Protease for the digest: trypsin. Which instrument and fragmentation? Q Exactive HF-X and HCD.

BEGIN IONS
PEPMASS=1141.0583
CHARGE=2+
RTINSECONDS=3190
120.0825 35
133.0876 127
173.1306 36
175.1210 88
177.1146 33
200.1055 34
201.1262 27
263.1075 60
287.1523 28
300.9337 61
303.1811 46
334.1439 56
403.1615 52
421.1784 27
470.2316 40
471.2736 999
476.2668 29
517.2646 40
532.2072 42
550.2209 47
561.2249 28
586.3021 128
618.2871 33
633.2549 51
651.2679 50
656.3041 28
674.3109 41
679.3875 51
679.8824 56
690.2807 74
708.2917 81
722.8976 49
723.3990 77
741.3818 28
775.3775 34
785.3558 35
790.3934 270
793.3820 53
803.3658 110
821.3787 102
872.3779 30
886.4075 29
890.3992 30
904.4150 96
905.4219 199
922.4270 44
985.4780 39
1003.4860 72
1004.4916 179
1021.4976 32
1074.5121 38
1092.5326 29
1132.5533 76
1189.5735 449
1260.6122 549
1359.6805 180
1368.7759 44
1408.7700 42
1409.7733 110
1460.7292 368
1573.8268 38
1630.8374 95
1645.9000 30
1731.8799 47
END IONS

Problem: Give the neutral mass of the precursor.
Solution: 2280.102 Da, from (m/z − 1.00728) × 2.

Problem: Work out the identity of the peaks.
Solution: {"175.1210": "y1", "303.1811": "y2", "471.2736": "y4", "586.3021": "y5", "790.3934": "y7", "905.4219": "y8", "1004.4916": "y9", "1132.5533": "y10", "1189.5735": "y11", "1260.6122": "y12", "1359.6805": "y13", "1460.7292": "y14", "1573.8268": "y15", "1630.8374": "y16", "1731.8799": "y17", "263.1075": "b2", "334.1439": "b3", "421.1784": "b4", "550.2209": "b5", "651.2679": "b6", "708.2917": "b7", "821.3787": "b8", "922.4270": "b9", "1021.4976": "b10", "1092.5326": "b11", "403.1615": "b4-H2O", "532.2072": "b5-H2O", "633.2549": "b6-H2O", "690.2807": "b7-H2O", "803.3658": "b8-H2O", "904.4150": "b9-H2O", "1003.4860": "b10-H2O", "793.3820": "a8", "173.1306": "int. TV-CO", "200.1055": "int. AQ", "201.1262": "int. TV", "120.0825": "imm F"}

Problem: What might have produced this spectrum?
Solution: FDASETGITVAGQVDGFDPAQR
How sure: secure

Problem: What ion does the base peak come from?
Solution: The ion y4 accounts for m/z 471.2736: the last 4 residues (PAQR), charge 1+.